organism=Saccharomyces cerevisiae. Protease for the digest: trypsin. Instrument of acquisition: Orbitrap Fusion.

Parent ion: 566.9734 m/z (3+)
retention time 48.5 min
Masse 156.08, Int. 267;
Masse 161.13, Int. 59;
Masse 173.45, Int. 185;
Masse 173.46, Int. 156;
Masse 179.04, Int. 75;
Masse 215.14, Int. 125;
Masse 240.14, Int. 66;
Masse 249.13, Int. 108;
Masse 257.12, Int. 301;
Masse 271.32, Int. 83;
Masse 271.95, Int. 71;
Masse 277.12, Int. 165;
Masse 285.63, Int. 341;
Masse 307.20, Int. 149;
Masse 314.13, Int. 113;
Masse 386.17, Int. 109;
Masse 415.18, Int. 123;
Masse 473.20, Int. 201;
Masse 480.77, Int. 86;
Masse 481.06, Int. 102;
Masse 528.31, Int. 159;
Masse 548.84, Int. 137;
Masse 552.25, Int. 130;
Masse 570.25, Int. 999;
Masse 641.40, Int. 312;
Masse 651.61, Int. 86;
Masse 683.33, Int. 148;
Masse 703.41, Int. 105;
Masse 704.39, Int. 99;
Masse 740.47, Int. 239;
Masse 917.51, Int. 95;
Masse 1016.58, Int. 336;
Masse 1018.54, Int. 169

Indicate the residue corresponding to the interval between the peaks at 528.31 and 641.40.
They sit 113.09 apart, and that matches leucine or isoleucine (L/I) (residue mass 113.08).

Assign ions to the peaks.
156.08 → y1+
257.12 → y2+
386.17 → y3+
473.20 → y4+
570.25 → y5+
285.63 → y5++
683.33 → y6+
215.14 → b2+
528.31 → b5+
641.40 → b6+
740.47 → b7+
1016.58 → b9+
552.25 → y5-H2O+
277.12 → int FE
314.13 → int PSE
415.18 → int PSET

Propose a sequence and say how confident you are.
  LTGKQIVFEIPSETH (0.99)

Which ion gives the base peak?
What appears at m/z 570.25 is y5+, namely the last 5 residues (PSETH), charge 1+.

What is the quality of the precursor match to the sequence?
Theory gives m/z 566.9736; the error is then -0.3 ppm.

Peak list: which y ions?
y1, y2, y3, y4, y5 and y6.